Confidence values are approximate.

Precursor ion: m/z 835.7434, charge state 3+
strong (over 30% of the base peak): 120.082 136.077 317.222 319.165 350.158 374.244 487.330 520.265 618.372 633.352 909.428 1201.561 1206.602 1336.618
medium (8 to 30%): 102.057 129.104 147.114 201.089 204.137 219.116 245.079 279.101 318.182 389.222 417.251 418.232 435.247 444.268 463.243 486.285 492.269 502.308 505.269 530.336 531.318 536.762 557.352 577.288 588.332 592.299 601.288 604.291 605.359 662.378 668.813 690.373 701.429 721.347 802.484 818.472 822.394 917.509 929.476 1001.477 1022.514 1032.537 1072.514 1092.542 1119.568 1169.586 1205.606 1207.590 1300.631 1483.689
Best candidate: YDSIHGTLNAEVSSDDTGIIVNGK
Confidence: 90%
Runners-up: none
Modifications: none | Molecular formula: C106H169N29O41 | Residues the ladder does not order: Y1-D2, S3-N9, S13-I19
Peaks accounted for: {"102.057": "imm. E", "129.104": "y1-H2O", "136.077": "imm. Y", "147.114": "y1", "204.137": "y2", "279.101": "b2", "318.182": "y3", "417.251": "y4", "530.336": "y5", "536.762": "b10++", "601.288": "b11++", "1001.477": "b9", "1072.514": "b10", "1201.561": "b11", "1205.606": "y12", "1300.631": "b12"}
Probably mixed in: GVVDRVDTSYDEFISTESTQEK (3+, m/z 835.73): y4 505.269, y5 592.299, y6 721.347, y7 822.394, y8 909.428, b9 929.476, y9 1022.514, b10 1092.542, y10 1169.586, b12 1336.618, b13 1483.689

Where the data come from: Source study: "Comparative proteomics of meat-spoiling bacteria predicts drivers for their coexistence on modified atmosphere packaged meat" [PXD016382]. Sample details: material: bacterial cells; medium: meat simulation medium; time: exponential growth phase. Peptides were produced with trypsin as the protease. Precursors were fragmented using HCD; instrument: Q Exactive HF-X.